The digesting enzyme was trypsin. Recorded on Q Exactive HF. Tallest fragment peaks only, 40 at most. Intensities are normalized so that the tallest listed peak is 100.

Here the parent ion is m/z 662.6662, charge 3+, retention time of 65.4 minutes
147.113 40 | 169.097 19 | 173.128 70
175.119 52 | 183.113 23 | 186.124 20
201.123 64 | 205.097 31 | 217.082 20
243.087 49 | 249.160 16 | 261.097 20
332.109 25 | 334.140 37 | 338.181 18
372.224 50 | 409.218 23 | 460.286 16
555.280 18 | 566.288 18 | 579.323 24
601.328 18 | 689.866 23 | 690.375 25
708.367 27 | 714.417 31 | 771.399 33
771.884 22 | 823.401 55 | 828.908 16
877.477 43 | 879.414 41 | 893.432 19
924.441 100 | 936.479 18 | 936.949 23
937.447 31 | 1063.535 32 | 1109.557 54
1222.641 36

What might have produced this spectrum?
LSEDYGVLK(+57.02)TDEGIAYR
Confidence in the match: 0.90
Other contenders: none in contention

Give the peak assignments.
924.441 = y8; 173.128 = a2; 201.123 = b2; 823.401 = y7; 1109.557 = y9; 175.119 = y1; 1222.641 = y10; 771.399 = y13 2+; 937.447 = y16 2+ isotope; 708.367 = y6; 332.109 = internal-SED; 579.323 = y5; 409.218 = y3; 183.113 = b2-H2O; 689.866 = y12 2+; 936.949 = y16 2+; 217.082 = internal-SE; 893.432 = y15 2+; 555.280 = y9 2+; 338.181 = y2; 828.908 = y14 2+